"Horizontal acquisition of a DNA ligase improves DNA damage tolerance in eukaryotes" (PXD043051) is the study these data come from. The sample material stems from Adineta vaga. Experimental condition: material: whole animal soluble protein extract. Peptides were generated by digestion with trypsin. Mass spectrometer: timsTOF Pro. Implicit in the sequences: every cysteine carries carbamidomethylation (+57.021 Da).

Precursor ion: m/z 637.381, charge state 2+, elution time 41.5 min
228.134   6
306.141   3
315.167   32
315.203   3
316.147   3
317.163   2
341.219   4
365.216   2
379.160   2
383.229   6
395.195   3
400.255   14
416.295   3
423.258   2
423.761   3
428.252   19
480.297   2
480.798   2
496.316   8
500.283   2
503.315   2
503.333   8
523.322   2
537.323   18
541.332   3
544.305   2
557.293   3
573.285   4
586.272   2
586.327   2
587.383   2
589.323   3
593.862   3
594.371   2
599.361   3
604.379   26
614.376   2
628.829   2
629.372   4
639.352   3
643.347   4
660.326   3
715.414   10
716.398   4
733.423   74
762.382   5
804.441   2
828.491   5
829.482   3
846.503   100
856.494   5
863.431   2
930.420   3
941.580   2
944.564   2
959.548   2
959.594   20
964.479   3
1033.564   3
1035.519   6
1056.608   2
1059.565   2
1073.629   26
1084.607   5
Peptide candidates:
  SLNIIQ(+0.98)TSLKR - 55%
  SLNIIETSLKR - 45%
Measured neutral mass: 1272.747 Da
Labelled peaks under the best match:
| m/z | ion |
|---|---|
| 416.30 | y3 +LKR |
| 503.33 | y4 +S |
| 604.38 | y5 +T |
| 733.42 | y6 +Q(+0.98) |
| 846.50 | y7 +I |
| 423.76 | y7++ |
| 959.59 | y8 +I |
| 480.30 | y8++ |
| 1073.63 | y9 +N |
| 537.32 | y9++ |
| 593.86 | y10++ +L |
| 315.17 | b3 +SLN |
| 428.25 | b4 +I |
| 541.33 | b5 +I |
| 715.41 | y6-H2O |
| 716.40 | y6-NH3 |
| 828.49 | y7-H2O |
| 829.48 | y7-NH3 |
| 941.58 | y8-H2O |
| 1056.61 | y9-NH3 |
| 523.32 | b5-H2O |
| 400.26 | a4 |
| 228.13 | internal LN |
| 341.22 | internal LNI |
| 480.80 | y8++ M+1 |